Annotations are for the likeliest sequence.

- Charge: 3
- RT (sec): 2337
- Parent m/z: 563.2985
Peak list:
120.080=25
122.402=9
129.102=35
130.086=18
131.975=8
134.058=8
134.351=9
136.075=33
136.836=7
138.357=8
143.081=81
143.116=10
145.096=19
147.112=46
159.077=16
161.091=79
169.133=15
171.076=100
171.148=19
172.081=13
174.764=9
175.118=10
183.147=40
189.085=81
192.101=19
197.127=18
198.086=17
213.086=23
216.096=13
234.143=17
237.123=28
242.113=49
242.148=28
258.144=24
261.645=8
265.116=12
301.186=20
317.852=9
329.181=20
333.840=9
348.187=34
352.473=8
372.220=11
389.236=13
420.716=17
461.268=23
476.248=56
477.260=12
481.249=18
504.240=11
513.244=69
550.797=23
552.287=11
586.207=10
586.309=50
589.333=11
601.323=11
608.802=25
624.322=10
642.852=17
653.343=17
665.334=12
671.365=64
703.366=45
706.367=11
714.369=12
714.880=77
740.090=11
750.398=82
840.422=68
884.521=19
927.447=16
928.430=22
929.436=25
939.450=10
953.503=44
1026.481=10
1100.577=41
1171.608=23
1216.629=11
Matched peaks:
- 147.112: y1 +K
- 234.143: y2 +S
- 348.187: y4 +GG
- 461.268: y5 +I
- 589.333: y6 +Q
- 703.366: y7 +N
- 840.422: y8 +H
- 420.716: y8++
- 953.503: y9 +L
- 477.260: y9++
- 1100.577: y10 +F
- 550.797: y10++
- 1171.608: y11 +A
- 586.309: y11++
- 642.852: y12++ +L
- 671.365: y13++ +G
- 714.880: y14++ +S
- 750.398: y15++ +A
- 189.085: b2 +ST
- 129.102: y1-H2O
- 130.086: y1-NH3
- 706.367: y14-NH3++
- 171.076: b2-H2O
- 242.113: b3-H2O
- 161.091: a2
- 198.086: ASG-H2O internal
- 216.096: ASG internal
- 242.148: QI internal
- 258.144: SGL internal
- 329.181: ASGL internal
- 120.080: imm. F
- 172.081: b2-H2O M+1
ID: STASGLAFLHNQIGGSK
Chance of being right: 99%
Molecular formula: C73H118N22O24; Calculated monoisotopic mass: 1686.8689 Da; Precursor mass error: +2.8 ppm; Matched intensity: 58%; Cleavages seen: 14 of 16; Protein: Cell surface receptor daf-1 (daf-1, P20792); Residues: 396-412; Precursor neutral mass: 1686.874 Da; Order not shown by the fragments: S1-T2

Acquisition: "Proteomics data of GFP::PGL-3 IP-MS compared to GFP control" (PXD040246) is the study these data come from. Sampled organism(s): Caenorhabditis elegans. Conditions of this sample: material: embryos; treatment: heat stress (26 °C); extract: GFP-Trap immunoprecipitation. The protease here was trypsin. Fragmentation: HCD; instrument: Orbitrap Exploris 480.